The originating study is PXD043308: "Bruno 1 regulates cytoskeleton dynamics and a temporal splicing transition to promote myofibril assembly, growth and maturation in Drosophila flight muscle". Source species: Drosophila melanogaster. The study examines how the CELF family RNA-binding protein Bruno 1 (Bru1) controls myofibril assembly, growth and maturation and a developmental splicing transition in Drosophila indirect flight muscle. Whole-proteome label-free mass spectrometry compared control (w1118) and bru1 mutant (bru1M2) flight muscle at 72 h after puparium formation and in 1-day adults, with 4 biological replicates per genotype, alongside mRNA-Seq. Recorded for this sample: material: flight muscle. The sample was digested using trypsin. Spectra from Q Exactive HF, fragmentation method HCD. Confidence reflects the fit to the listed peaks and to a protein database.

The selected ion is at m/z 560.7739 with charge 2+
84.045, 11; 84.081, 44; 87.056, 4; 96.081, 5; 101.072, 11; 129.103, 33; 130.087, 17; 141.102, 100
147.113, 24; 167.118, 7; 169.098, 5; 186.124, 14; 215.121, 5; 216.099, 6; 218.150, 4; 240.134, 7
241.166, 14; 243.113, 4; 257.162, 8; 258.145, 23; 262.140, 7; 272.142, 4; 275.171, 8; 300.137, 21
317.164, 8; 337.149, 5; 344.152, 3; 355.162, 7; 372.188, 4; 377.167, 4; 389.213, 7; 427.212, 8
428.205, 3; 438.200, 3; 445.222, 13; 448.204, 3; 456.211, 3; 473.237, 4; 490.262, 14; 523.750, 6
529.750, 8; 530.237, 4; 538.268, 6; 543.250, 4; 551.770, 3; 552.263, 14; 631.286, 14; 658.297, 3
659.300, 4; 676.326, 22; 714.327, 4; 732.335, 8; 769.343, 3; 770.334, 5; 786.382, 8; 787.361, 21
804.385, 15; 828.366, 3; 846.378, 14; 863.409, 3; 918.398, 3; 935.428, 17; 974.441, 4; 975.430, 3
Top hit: [+57.0215]-KMQGETNQK (45%) or K[+57.0215]MQGETNQK (45%)
Localization is not certain.
Observed mass: 1119.533 Da
Fragment annotation, taking the likeliest candidate: 147.113 y1 | 275.171 y2 | 389.213 y3 | 490.262 y4 | 676.326 y6 | 804.385 y7 | 935.428 y8 | 186.124 b1 | 317.164 b2 | 445.222 b3 | 631.286 b5 | 732.335 b6 | 846.378 b7 | 974.441 b8 | 129.103 y1-H2O | 130.087 y1-NH3 | 257.162 y2-H2O | 258.145 y2-NH3 | 372.188 y3-NH3 | 473.237 y4-NH3 | 659.300 y6-NH3 | 786.382 y7-H2O | 787.361 y7-NH3 | 918.398 y8-NH3 | 300.137 b2-NH3 | 427.212 b3-H2O | 243.113 b4-NH3^2+ | 714.327 b6-H2O | 828.366 b7-H2O | 551.770 precursor-H2O^2+ | 552.263 precursor-NH3^2+ | 216.099 internal-TN | 84.045 imm E-H2O | 84.081 imm K-NH3 | 87.056 imm N | 101.072 imm Q